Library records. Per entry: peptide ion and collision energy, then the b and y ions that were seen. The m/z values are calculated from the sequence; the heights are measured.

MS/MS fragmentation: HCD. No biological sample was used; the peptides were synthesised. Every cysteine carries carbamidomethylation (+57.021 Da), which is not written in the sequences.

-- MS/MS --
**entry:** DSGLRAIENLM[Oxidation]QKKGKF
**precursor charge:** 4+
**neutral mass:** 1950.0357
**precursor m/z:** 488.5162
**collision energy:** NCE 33
166.086 / 34 [y1]
203.066 / 29 [b2]
294.181 / 7 [y2]
300.659 / 3 [b6^2+]
351.203 / 7 [y3]
368.229 / 1 [y6^2+]
370.543 / 1 [y9^3+]
441.747 / 10 [y7^2+]
451.252 / 2 [y11^3+]
479.298 / 7 [y4]
498.289 / 12 [y8^2+]
526.964 / 7 [y13^3+]
555.310 / 22 [y9^2+]
564.659 / 13 [y14^3+]
583.666 / 100 [y15^3+]
595.993 / 2 [b16^3+]
600.310 / 10 [b6]
607.393 / 3 [y5]
612.677 / 26 [y16^3+]
619.832 / 18 [y10^2+]
676.374 / 2 [y11^2+]
711.892 / 1 [y12^2+]
713.394 / 2 [b7]
735.451 / 4 [y6]
842.437 / 2 [b8]
882.487 / 4 [y7]

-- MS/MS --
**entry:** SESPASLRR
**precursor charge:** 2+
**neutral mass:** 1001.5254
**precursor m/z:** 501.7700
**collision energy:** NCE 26
175.119 / 16 [y1]
217.082 / 16 [b2]
304.114 / 7 [b3]
350.217 / 26 [y6^2+]
393.733 / 100 [y7^2+]
458.254 / 1 [y8^2+]
531.336 / 2 [y4]
699.426 / 8 [y6]
786.458 / 3 [y7]
828.421 / 11 [b8]

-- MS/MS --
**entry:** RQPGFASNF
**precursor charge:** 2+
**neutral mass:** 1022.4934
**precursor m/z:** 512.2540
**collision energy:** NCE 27
166.086 / 48 [y1]
280.129 / 37 [y2]
285.167 / 71 [b2]
293.658 / 9 [b5^2+]
329.177 / 27 [b6^2+]
367.161 / 10 [y3]
372.693 / 16 [b7^2+]
382.220 / 3 [b3]
429.714 / 4 [b8^2+]
438.198 / 5 [y4]
439.241 / 19 [b4]
586.310 / 75 [b5]
657.347 / 100 [b6]
739.341 / 27 [y7]
744.379 / 74 [b7]
858.422 / 77 [b8]

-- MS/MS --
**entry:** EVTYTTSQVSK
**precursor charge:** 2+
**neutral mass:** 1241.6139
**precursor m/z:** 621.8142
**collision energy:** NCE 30
229.118 / 35 [b2]
234.145 / 19 [y2]
330.166 / 17 [b3]
333.213 / 13 [y3]
461.272 / 6 [y4]
548.304 / 26 [y5]
649.352 / 47 [y6]
750.399 / 100 [y7]
913.463 / 56 [y8]
1014.510 / 81 [y9]

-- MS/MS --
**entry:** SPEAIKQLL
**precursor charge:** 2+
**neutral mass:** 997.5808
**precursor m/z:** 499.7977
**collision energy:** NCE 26
132.102 / 33 [y1]
185.092 / 42 [b2]
245.186 / 21 [y2]
314.135 / 34 [b3]
373.245 / 6 [y3]
377.708 / 15 [b7^2+]
385.172 / 36 [b4]
407.755 / 1 [y7^2+]
434.250 / 29 [b8^2+]
456.282 / 100 [y8^2+]
498.256 / 29 [b5]
501.340 / 40 [y4]
614.424 / 33 [y5]
626.351 / 19 [b6]
685.461 / 41 [y6]
754.409 / 50 [b7]
814.503 / 43 [y7]
867.493 / 43 [b8]
911.556 / 3 [y8]

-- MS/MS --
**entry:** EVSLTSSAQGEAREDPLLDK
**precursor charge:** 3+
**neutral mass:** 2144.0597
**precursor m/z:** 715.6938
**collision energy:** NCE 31
147.113 / 16 [y1]
229.118 / 25 [b2]
262.140 / 24 [y2]
316.150 / 12 [b3]
375.224 / 16 [y3]
429.234 / 2 [b4]
488.308 / 1 [y4]
528.788 / 2 [y9^2+]
530.282 / 1 [b5]
585.361 / 69 [y5]
621.820 / 6 [y11^2+]
658.826 / 2 [b13^2+]
685.849 / 7 [y12^2+]
700.388 / 2 [y6]
704.346 / 4 [b7]
721.368 / 14 [y13^2+]
764.884 / 27 [y14^2+]
808.400 / 71 [y15^2+]
858.924 / 100 [y16^2+]
885.929 / 2 [b17^2+]
915.466 / 17 [y17^2+]
958.982 / 63 [y18^2+]
1008.516 / 1 [y19^2+]
1056.568 / 2 [y9]
1185.611 / 1 [y10]
1242.632 / 6 [y11]
1370.691 / 2 [y12]
1528.760 / 2 [y14]

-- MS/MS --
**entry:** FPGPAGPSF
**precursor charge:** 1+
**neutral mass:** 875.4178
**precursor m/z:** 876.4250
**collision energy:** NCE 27
166.086 / 1 [y1]
245.128 / 8 [b2]
253.118 / 3 [y2]
302.150 / 4 [b3]
350.171 / 32 [y3]
399.203 / 5 [b4]
407.193 / 26 [y4]
470.240 / 37 [b5]
478.230 / 4 [y5]
527.261 / 45 [b6]
575.282 / 59 [y6]
624.314 / 5 [b7]
632.304 / 94 [y7]
711.346 / 14 [b8]
729.357 / 100 [y8]

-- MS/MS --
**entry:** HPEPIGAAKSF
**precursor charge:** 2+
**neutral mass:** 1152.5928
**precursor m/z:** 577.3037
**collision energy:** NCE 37
166.086 / 47 [y1]
235.119 / 100 [b2]
253.118 / 38 [y2]
316.164 / 3 [b6^2+]
364.162 / 26 [b3]
381.213 / 25 [y3]
395.727 / 10 [y8^2+]
452.250 / 10 [y4]
461.214 / 3 [b4]
494.764 / 7 [b10^2+]
508.774 / 1 [y10^2+]
523.287 / 4 [y5]
574.298 / 3 [b5]
580.309 / 21 [y6]
631.320 / 19 [b6]
693.393 / 6 [y7]
702.357 / 33 [b7]
773.394 / 46 [b8]
790.446 / 35 [y8]
901.489 / 10 [b9]
919.488 / 3 [y9]
1016.541 / 8 [y10]